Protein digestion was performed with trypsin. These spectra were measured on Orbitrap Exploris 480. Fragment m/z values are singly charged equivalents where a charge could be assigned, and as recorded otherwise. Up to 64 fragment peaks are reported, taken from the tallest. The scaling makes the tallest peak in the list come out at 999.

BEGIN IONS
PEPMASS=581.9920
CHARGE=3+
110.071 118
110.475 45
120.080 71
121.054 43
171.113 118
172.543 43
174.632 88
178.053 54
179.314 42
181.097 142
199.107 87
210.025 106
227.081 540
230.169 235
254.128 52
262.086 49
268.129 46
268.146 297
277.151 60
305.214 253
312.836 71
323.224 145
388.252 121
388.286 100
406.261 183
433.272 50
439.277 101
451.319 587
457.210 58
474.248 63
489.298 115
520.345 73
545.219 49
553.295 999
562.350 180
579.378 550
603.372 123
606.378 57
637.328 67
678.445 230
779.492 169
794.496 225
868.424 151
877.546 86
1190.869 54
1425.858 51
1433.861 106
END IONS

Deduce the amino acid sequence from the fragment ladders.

The neutral mass is 1742.954 Da for the 3+ precursor at m/z 581.9920.

y ladder, read from the C-terminal end, beginning with water plus a proton (19.018):
y1 451.319: +432.301 = K(+304.21)
y2 579.378: +128.059 = Q
y3 678.445: +99.067 = V
y4 779.492: +101.047 = T
The gap from the last y ion to the whole peptide (MH+) is 964.47, which corresponds to a gap of unknown composition

b ions: N-terminus first, starting mass one proton (1.007):
b1 406.261: +405.254 = T with the terminal +304.21
b2 553.295: +147.034 = M(+15.99)
b? 868.424: +315.129 = a gap that fits E + W (order open)

Between the cleavages of b 868.424 and y 779.492, by the precursor mass: 97.05 = P

So far the sequence reads (tmtpro)-TM(ox)[gap 315.129]PTVQK(tmtpro), with masses in place of the unread parts.

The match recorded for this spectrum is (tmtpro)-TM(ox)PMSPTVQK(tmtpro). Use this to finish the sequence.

315.129 = PMS (calculated 315.125)
The whole peptide comes to 1742.956 Da, against 1742.954 measured.

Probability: 99%
Interpreted peaks: 171.11 (int(PT-CO)) | 181.10 (int(PT-H2O)) | 199.11 (int(PT)) | 305.21 (tag ion) | 406.26 (b1+) | 451.32 (y1+) | 489.30 (b2-CH4SO+) | 553.30 (b2+) | 562.35 (y2-NH3+) | 579.38 (y2+) | 678.45 (y3+) | 779.49 (y4+) | 868.42 (b5+)